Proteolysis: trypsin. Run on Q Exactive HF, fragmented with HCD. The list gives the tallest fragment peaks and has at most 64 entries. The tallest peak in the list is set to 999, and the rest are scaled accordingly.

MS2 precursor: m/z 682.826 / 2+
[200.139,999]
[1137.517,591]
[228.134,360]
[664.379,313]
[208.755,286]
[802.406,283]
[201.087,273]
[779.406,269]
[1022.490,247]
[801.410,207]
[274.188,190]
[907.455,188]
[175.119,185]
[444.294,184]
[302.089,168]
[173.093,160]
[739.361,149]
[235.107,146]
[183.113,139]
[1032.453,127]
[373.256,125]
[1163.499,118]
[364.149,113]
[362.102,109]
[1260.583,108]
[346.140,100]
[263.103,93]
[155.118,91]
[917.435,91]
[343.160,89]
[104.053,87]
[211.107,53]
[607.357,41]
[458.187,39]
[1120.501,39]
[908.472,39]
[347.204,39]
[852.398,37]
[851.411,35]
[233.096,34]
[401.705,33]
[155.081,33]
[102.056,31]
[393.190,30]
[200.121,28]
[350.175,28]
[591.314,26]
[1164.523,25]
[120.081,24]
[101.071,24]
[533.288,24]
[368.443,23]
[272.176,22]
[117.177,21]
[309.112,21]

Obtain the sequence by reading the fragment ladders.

The precursor at m/z 682.826, charge 2+, has a neutral mass of 1363.637 Da.

y ions, from the C-terminus, starting at water plus a proton (19.018):
y1 175.119: +156.101 = R
y2 274.188: +99.069 = V
y3 373.256: +99.068 = V
y4 444.294: +71.038 = A
y5 607.357: +163.063 = Y
y6 664.379: +57.022 = G
y7 779.406: +115.027 = D
y8 907.455: +128.049 = Q
y9 1022.490: +115.035 = D
y10 1137.517: +115.027 = D
Subtracting the last y ion from MH+: 227.13 = tentatively A + R, or L/I + N, or Q + V, order unknown

b series, N-terminal residue first, counted from a proton (1.007):
b2 228.134: +227.127 = tentatively A + R, or L/I + N, or Q + V, order unknown
b3 343.160: +115.026 = D
b4 458.187: +115.027 = D

The steps fix <gap 227.127>DDQDGYAVVR, where a mass stands for residues that they leave open.

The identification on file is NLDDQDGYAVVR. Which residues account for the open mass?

227.127: NL, 227.127 by calculation
Total: 1363.637 Da calculated, 1363.637 Da from the precursor.

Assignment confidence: very high, 99%
Fragment matches: 175.12: y1, 274.19: y2, 373.26: y3, 444.29: y4, 607.36: y5, 664.38: y6, 779.41: y7, 907.46: y8, 1022.49: y9, 1137.52: y10, 228.13: b2, 343.16: b3, 458.19: b4, 1120.50: y10-NH3, 211.11: b2-NH3, 200.14: a2, 235.11: int. YA, 101.07: imm. Q